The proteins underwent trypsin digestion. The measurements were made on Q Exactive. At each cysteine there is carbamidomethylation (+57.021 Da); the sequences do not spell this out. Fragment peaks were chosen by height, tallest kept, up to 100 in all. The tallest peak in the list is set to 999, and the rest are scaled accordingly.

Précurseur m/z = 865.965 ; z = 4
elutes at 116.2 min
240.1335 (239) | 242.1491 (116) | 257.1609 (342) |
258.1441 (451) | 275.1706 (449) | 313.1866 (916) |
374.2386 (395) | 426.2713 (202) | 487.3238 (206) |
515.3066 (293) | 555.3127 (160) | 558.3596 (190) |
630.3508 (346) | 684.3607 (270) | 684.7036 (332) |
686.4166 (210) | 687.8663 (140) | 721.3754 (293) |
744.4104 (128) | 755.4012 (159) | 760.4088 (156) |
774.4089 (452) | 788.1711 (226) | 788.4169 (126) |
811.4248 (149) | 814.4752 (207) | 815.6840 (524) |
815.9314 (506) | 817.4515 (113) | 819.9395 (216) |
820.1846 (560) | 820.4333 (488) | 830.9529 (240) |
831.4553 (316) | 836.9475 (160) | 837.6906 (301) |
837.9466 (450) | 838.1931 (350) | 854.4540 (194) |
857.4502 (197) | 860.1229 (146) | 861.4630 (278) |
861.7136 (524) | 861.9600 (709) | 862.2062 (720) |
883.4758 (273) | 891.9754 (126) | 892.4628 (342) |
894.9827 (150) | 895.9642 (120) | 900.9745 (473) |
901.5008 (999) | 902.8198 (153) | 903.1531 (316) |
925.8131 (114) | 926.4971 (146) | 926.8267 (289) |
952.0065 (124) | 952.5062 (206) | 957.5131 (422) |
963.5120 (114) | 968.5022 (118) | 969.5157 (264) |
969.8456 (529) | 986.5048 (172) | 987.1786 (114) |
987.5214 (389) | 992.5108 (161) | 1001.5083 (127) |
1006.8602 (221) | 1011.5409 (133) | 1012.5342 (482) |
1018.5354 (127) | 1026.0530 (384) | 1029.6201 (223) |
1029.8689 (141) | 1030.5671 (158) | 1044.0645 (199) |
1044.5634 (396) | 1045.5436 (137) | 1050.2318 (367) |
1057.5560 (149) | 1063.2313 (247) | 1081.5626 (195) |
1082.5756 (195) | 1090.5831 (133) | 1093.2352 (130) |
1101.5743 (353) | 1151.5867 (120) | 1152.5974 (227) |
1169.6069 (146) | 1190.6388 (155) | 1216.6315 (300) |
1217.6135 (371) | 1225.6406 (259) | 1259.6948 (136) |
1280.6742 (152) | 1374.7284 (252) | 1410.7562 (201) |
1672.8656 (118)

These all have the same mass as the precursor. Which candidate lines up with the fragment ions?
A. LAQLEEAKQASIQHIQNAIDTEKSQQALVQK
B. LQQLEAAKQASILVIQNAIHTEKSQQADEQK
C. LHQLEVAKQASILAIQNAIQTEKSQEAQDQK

Which one? A, LAQLEEAKQASIQHIQNAIDTEKSQQALVQK. Matches among the b and y ions: 50 for A, 6 for B and 1 for C.

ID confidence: very high
Annotation: 242.1491 is QL internal | 257.1609 is y2-H2O+ | 258.1441 is y2-NH3+ | 275.1706 is y2+ | 313.1866 is b3+ | 374.2386 is y3+ | 426.2713 is b4+ | 487.3238 is y4+ | 515.3066 is y9++ | 555.3127 is b5+ | 558.3596 is y5+ | 630.3508 is y11++ | 684.3607 is b6+ | 686.4166 is y6+ | 687.8663 is y12++ | 744.4104 is y13++ | 755.4012 is b7+ | 774.4089 is b14++ | 811.4248 is b22+++ | 814.4752 is y7+ | 817.4515 is y22+++ | 819.9395 is y29++++ | 820.1846 is y29++++ isotope | 820.4333 is y29++++ 2nd isotope | 830.9529 is b15++ | 831.4553 is b15++ isotope | 836.9475 is y15++ | 837.6906 is y30++++ | 837.9466 is y30++++ isotope | 838.1931 is y30++++ 2nd isotope | 860.1229 is y23+++ | 861.4630 is p-H2O++++ | 861.7136 is p-NH3++++ | 861.9600 is p-NH3++++ isotope | 862.2062 is p-NH3++++ 2nd isotope | 883.4758 is b8+ | 891.9754 is y16-H2O++ | 892.4628 is y16-NH3++ | 894.9827 is b16++ | 900.9745 is y16++ | 901.5008 is y8+ | 902.8198 is y24+++ | 903.1531 is y24+++ isotope | 925.8131 is b25+++ | 926.4971 is y25+++ | 926.8267 is y25+++ isotope | 952.0065 is b17++ | 952.5062 is b17++ isotope | 957.5131 is y17++ | 968.5022 is b26+++ | 969.5157 is y26+++ | 969.8456 is y26+++ isotope | 987.5214 is b18++ | 1011.5409 is b9+ | 1012.5342 is y27+++ | 1026.0530 is y18++ | 1029.6201 is y9+ | 1029.8689 is b28+++ | 1044.0645 is b19++ | 1044.5634 is b19++ isotope | 1050.2318 is y28+++ | 1081.5626 is y19-NH3++ | 1082.5756 is b10+ | 1101.5743 is b20++ | 1151.5867 is b11-H2O+ | 1152.5974 is b11-NH3+ | 1169.6069 is b11+ | 1216.6315 is b22++ | 1225.6406 is y22++ | 1259.6948 is y11+ | 1280.6742 is b23++ | 1374.7284 is y12+ | 1410.7562 is b13+ | 1672.8656 is y15+